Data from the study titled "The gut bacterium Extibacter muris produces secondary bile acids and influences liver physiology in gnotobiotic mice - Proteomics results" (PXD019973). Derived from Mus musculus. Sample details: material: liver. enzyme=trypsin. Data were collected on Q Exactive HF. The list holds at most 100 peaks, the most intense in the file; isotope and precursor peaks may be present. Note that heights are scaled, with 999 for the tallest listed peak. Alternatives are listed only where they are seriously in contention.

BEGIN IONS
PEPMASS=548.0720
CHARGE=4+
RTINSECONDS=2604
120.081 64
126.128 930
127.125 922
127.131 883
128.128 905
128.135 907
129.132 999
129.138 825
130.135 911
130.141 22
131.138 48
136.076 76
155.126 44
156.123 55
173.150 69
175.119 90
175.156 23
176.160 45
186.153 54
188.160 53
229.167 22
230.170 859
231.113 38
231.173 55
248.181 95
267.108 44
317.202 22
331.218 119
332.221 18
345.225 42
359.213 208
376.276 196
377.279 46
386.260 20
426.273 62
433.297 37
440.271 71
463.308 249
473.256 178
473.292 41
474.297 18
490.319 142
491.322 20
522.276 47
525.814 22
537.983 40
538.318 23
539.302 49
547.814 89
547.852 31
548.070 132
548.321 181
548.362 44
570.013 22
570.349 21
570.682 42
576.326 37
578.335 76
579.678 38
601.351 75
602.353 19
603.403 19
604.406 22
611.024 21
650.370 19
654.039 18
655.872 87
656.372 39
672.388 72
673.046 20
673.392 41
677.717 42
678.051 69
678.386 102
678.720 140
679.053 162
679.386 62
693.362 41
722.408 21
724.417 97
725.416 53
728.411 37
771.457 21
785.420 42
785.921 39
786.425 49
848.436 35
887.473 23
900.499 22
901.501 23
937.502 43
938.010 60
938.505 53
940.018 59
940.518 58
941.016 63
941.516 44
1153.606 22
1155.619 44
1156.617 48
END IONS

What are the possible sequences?
[TMT6plex]-EYK[TMT6plex]PYK[TMT6plex]DDSK[TMT6plex] (confidence 0.99)

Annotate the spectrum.
126.13,reporter ion
127.13,reporter ion
127.13,reporter ion
128.13,reporter ion
128.14,reporter ion
129.13,reporter ion
129.14,reporter ion
130.14,reporter ion
130.14,reporter ion
131.14,reporter ion
136.08,immonium Y
230.17,whole tag
231.17,whole tag iso1
331.22,a1
332.22,a1 iso1
359.21,b1
376.28,y1
377.28,y1 iso1
440.27,b3²⁺
463.31,y2
522.28,b2
525.81,y5²⁺
537.98,b7³⁺
538.32,b7³⁺ iso1
548.07,precursor⁴⁺
548.32,precursor⁴⁺ iso1
576.33,b8³⁺
578.34,y3
611.02,y9³⁺
655.87,y7²⁺
656.37,y7²⁺ iso1
693.36,y4
848.44,int(PYK[TMT6plex]DD)

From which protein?
Bcl-2-associated transcription factor 1 (Bclaf1, Q8K019), residues 730 to 739.

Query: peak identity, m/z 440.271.
At m/z 440.271 the ion is b3²⁺, which denotes the first 3 residues (EYK), charge 2+.